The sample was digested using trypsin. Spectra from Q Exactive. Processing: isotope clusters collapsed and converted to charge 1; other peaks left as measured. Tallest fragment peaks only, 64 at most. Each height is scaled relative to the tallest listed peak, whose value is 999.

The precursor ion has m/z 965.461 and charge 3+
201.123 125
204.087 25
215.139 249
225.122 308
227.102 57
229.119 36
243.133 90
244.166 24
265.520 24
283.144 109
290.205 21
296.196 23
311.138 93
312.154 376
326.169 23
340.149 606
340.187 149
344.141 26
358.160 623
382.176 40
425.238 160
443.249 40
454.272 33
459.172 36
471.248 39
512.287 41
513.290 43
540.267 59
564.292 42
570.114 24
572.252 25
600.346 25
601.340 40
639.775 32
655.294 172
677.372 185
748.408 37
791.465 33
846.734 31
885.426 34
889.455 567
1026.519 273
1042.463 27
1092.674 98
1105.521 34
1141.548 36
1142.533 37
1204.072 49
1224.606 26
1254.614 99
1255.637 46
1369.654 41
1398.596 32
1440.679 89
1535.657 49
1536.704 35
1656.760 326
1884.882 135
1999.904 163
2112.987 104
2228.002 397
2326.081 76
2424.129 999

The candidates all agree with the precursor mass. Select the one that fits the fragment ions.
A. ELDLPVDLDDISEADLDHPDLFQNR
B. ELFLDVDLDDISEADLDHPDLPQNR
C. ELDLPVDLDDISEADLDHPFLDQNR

The answer is A.

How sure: near certain, 99%
Identified fragments: y21 at 2424.13, b3 at 358.16, b3-H2O at 340.15, y7 at 889.46, y19 at 2228.00, internal-PVD at 312.15, y14 at 1656.76, b2-H2O at 225.12, y8 at 1026.52, a2 at 215.14, y5 at 677.37, internal-PVDLDD at 655.29, y17 at 1999.90, internal-DLPV at 425.24, y16 at 1884.88, internal-IS at 201.12, y18 at 2112.99, y10 at 1254.61, b2 at 243.13, y12 at 1440.68, internal-PVDLD at 540.27, y21-NH3^2 at 1204.07, y4 at 564.29, y11 at 1369.65, a4 at 443.25, b4 at 471.25, y9 at 1141.55, internal-DLDD at 459.17, internal-LD at 229.12, y15^2 at 885.43, y19-H2O^2 at 1105.52, internal-DLP at 326.17